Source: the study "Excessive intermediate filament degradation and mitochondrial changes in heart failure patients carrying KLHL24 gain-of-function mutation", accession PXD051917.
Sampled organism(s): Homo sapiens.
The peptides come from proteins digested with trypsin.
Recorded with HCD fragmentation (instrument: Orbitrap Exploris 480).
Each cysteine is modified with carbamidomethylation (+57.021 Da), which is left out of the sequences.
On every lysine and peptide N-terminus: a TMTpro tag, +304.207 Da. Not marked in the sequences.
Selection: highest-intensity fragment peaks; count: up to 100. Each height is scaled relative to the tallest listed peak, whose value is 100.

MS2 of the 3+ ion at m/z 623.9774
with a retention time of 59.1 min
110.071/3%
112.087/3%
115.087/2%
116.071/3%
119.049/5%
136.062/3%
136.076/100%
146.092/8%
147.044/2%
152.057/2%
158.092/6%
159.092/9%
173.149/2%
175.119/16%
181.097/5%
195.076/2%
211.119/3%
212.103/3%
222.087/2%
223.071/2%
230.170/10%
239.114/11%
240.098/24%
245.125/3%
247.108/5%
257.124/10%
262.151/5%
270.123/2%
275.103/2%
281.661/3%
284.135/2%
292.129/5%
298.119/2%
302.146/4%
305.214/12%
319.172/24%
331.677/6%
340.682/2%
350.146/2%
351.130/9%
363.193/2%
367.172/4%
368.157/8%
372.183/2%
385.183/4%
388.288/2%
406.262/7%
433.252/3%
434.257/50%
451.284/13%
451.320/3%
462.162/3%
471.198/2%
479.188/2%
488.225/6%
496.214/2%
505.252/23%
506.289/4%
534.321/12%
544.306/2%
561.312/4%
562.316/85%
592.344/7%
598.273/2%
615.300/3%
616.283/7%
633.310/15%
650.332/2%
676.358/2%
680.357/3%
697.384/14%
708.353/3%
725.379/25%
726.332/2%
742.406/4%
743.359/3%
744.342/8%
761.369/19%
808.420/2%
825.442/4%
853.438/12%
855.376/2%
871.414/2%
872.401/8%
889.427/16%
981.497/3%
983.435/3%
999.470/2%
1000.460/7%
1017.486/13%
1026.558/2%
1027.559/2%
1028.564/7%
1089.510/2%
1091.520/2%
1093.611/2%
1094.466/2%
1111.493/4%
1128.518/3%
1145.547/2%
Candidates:
1. EQYQQQQQWGSR: 99%
Mods: only the fixed ones | Mass error: +0.7 ppm | Cleavages seen: 11 of 11 | Source protein: Heterogeneous nuclear ribonucleoprotein D0 (HNRNPD, Q14103) | Organism: Homo sapiens | Measured neutral mass: 1868.910 Da | Residues whose order the peaks leave open: none
Peak annotations: 175.119 y(1), 262.151 y(2), 319.172 y(3), 505.252 y(4), 633.310 y(5), 761.369 y(6), 889.427 y(7), 1017.486 y(8), 1145.547 y(9), 434.257 b(1), 562.316 b(2), 725.379 b(3), 853.438 b(4), 981.497 b(5), 158.092 y(1)-NH3, 245.125 y(2)-NH3, 302.146 y(3)-NH3, 488.225 y(4)-NH3, 615.300 y(5)-H2O, 616.283 y(5)-NH3, 743.359 y(6)-H2O, 744.342 y(6)-NH3, 372.183 y(6)-H2O^2, 871.414 y(7)-H2O, 872.401 y(7)-NH3, 999.470 y(8)-H2O, 1000.460 y(8)-NH3, 1128.518 y(9)-NH3, 544.306 b(2)-H2O, 708.353 b(3)-NH3, 406.262 a(1), 534.321 a(2), 697.384 a(3), 825.442 a(4), 257.124 internal QQ, 292.129 internal QY, 385.183 internal QQQ, 112.087 R-NH3 immonium, 136.076 Y immonium, 159.092 W immonium, 305.214 cleaved tag